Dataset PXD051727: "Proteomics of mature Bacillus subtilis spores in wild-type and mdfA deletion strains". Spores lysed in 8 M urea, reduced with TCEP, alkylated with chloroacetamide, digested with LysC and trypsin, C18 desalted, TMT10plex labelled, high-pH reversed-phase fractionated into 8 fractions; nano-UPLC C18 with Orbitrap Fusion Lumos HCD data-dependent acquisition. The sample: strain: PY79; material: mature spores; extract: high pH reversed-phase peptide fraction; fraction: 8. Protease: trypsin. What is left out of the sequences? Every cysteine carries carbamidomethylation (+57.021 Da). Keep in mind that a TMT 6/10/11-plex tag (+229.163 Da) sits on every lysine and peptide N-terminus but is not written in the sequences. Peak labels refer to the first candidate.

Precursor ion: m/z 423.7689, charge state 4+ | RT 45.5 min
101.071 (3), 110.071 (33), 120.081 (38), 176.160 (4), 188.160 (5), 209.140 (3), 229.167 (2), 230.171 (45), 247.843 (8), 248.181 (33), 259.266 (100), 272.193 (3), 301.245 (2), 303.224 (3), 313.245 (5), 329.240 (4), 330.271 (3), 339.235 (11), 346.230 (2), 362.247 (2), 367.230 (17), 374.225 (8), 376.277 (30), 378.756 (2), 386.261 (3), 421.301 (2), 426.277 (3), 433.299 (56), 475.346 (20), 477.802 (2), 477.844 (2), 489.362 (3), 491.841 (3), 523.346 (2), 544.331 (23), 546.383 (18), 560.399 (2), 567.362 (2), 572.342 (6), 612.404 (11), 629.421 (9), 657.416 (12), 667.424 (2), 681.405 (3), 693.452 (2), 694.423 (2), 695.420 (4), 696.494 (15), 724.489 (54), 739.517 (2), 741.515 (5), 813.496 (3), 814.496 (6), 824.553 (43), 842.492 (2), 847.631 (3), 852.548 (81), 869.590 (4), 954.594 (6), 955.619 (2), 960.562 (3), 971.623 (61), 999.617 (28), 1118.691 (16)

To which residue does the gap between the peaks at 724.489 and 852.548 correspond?
A difference of 128.059 is observed; it matches glutamine (Q), residue mass 128.059.

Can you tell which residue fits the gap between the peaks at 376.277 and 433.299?
A difference of 57.022 is observed; it matches glycine (G), residue mass 57.021.

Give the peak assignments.
101.071: Q immonium | 110.071: H immonium | 120.081: F immonium | 230.171: intact tag | 339.235: a1 | 367.230: b1 | 376.277: y1 | 433.299: y2 | 546.383: y3 | 693.452: y4 | 696.494: a2 | 724.489: b2 | 824.553: a3 | 852.548: b3 | 971.623: a4 | 999.617: b4

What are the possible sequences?
1. HKQFFIGK	99%

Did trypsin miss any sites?
The chain stayed uncut after K2, which makes 1.